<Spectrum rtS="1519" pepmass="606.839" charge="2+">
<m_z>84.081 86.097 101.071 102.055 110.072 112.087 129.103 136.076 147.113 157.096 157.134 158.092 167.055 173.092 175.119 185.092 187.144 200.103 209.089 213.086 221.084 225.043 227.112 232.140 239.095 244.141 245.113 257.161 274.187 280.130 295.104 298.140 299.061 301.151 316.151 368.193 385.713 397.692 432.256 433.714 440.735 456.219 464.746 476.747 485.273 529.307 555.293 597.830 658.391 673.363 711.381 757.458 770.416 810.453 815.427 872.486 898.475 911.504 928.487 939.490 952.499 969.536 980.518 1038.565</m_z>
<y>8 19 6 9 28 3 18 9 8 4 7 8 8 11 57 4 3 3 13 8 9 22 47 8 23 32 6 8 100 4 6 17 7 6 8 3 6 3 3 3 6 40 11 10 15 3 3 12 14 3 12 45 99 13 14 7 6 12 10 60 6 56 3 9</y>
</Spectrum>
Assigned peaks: y1 +R (175.119); y2 +V (274.187); y6 (658.391); y7 +V (757.458); y8 +D (872.486); y9 +P (969.536); y9++ (485.273); b2 +SR (244.141); b4 +PD (456.219); b5 +V (555.293); b7 +GV (711.381); b8 +V (810.453); b9 +E (939.490); b10 +V (1038.565); y1-NH3 (158.092); y2-NH3 (257.161); b2-NH3 (227.112); parent-H2O++ (597.830); internal VG-CO (129.103); internal VG (157.096); internal PD-CO (185.092); internal PD (213.086); imm. E (102.055); imm. R-NH3 (112.087)
Top candidate: SRPDVGVVEVR 99%
PTMs: none
Molecular formula: C51H89N17O17
Calculated mass: 1211.6622 Da
Explained intensity: 57%
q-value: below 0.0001
Protein: Transcriptional regulator (FRAAL3417, Q0RK97)
Protein's organism: Frankia alni
Precursor neutral mass: 1211.663 Da
Order not fixed by the main ion series: S1-R2, G6-V7

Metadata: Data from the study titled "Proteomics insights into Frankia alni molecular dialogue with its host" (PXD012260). The sample was taken from Frankia alni ACN14a. Digestion of the proteins employed trypsin. Spectra were acquired on Q Exactive.